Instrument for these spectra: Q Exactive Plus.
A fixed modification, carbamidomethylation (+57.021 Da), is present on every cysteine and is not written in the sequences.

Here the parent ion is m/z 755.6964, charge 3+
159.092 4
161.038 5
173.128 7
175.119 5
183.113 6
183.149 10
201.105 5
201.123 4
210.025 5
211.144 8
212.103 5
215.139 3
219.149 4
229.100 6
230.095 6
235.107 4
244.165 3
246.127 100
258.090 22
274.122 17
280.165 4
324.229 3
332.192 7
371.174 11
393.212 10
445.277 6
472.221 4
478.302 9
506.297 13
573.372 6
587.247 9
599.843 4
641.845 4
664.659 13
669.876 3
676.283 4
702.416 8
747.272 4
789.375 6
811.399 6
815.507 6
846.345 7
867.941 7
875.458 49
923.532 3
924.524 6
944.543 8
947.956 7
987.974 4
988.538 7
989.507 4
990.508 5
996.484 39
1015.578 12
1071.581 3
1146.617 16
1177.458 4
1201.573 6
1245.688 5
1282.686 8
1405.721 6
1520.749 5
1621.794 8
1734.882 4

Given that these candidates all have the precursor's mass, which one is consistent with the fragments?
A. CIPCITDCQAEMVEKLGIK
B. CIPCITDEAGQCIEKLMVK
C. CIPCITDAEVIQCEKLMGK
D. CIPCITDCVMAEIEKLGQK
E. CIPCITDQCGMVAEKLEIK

Candidate D: CIPCITDCVMAEIEKLGQK. b and y ions matched: 11 for A, 10 for B, 10 for C, 19 for D and 10 for E.

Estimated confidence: 99%
Ions assigned:
ion	m/z
internal IP-CO	183.15
internal IP	211.14
internal IT	215.14
internal PC-CO	230.10
a2	246.13
internal PC	258.09
b2	274.12
y3	332.19
b3	371.17
y4	445.28
internal PCIT	472.22
y5	573.37
internal PCITD	587.25
y17+++	664.66
y6	702.42
internal PCITDC	747.27
y14++	811.40
y7	815.51
y15++	867.94
y8	944.54
y16++	947.96
y17-NH3++	987.97
y17++	996.48
y9	1015.58
y10	1146.62
y11	1245.69
y12	1405.72
y13	1520.75
y14	1621.79
y15	1734.88